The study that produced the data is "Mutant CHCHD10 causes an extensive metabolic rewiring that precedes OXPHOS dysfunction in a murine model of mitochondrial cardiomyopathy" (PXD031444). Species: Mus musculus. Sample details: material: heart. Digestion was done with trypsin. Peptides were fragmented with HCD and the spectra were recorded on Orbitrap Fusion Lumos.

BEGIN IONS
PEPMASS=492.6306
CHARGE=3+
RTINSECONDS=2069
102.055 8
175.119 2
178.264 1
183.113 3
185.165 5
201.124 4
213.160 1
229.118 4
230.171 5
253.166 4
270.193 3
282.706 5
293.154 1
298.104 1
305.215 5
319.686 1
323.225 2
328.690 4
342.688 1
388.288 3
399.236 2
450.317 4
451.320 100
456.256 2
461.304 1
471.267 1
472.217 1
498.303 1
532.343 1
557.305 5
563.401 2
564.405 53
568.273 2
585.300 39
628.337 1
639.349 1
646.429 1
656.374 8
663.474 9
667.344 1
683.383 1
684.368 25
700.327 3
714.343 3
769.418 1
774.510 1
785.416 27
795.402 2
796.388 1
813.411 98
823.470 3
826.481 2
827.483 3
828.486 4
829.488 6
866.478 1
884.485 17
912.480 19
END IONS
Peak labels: y1 at 451.32, y2 at 564.41, y2 2+ at 282.71, y3 at 663.47, b2 at 270.19, b3 at 399.24, b4 at 456.26, b5 at 585.30, b5 2+ at 293.15, b6 at 684.37, b6 2+ at 342.69, b7 at 813.41, b8 at 912.48, y4-H2O at 774.51, b2-NH3 at 253.17, b5-NH3 at 568.27, b6-NH3 at 667.34, b7-H2O at 795.40, b7-NH3 at 796.39, a5 at 557.31, a6 at 656.37, a7 at 785.42, a8 at 884.49, internal-VL-CO at 185.17, internal-EV-CO at 201.12, internal-VL at 213.16, internal-EV at 229.12, internal-REGE at 472.22, imm(E) at 102.06, intact tag at 305.22
Putative IDs: {"IREGEVEVLK(tmtpro)": 0.99}
Mods: a TMTpro tag on K10
Calculated mass: 1474.8680 Da
Bonds covered: 8 of 9
Protein's organism: Mus musculus
Measured neutral mass: 1474.870 Da